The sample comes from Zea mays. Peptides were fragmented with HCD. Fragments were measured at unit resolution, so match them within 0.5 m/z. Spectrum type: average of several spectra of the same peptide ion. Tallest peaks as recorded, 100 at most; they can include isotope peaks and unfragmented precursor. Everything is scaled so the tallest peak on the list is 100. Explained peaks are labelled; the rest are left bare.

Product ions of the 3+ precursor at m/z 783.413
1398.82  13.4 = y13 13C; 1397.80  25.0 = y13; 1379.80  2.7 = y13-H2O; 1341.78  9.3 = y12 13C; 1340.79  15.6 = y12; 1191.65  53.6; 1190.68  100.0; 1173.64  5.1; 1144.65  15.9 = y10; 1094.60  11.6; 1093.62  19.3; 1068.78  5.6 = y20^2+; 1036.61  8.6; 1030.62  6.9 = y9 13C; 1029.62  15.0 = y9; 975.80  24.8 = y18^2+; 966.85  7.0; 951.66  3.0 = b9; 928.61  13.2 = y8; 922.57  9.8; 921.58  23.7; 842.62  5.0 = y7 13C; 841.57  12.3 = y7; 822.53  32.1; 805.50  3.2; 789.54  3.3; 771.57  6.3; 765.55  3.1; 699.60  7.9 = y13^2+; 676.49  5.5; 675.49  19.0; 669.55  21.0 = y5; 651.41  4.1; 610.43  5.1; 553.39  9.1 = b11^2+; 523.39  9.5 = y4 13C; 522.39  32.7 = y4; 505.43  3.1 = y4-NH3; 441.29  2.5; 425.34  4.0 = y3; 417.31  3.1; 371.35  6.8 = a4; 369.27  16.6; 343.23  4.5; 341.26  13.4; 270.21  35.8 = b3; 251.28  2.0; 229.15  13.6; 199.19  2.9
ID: VLGEPIDNLGPVDTSATFPIHR
Posterior probability: 99%
Other contenders: n/a
Formula: C105H166N28O33; Matched intensity: 44%; Bond coverage: 13 of 21; Residues whose order the peaks leave open: V1-L2, P5-L9, A16-T17, I20-R22